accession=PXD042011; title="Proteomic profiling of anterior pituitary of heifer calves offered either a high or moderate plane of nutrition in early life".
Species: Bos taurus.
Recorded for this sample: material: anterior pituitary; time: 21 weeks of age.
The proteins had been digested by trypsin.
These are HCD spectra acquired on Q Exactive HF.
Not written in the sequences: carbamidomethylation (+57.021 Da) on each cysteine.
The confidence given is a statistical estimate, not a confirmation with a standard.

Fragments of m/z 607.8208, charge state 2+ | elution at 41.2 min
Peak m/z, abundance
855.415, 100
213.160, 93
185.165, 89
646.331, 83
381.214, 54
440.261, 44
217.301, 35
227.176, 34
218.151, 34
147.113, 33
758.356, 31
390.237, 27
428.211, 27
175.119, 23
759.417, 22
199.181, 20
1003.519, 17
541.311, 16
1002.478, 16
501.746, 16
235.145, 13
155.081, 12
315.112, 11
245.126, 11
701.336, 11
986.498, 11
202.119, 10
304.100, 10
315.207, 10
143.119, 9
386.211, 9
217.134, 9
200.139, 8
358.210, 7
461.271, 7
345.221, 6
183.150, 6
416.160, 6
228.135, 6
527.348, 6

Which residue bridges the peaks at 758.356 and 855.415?
Gap: 97.059 | Match: proline (P) | Residue mass: 97.053

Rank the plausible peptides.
{"VLFPGCTPPAR": "firm"}

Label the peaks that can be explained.
855.415 is y8; 213.160 is b2; 185.165 is a2; 440.261 is y4; 758.356 is y7; 428.211 is y8^2+; 175.119 is y1; 541.311 is y5; 1002.478 is y9; 501.746 is y9^2+; 155.081 is int. PG; 315.112 is int. PGC; 701.336 is y6; 358.210 is int. LFP; 416.160 is int. PGCT

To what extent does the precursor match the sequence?
Calculated m/z 607.8212 implies an error of -0.6 ppm.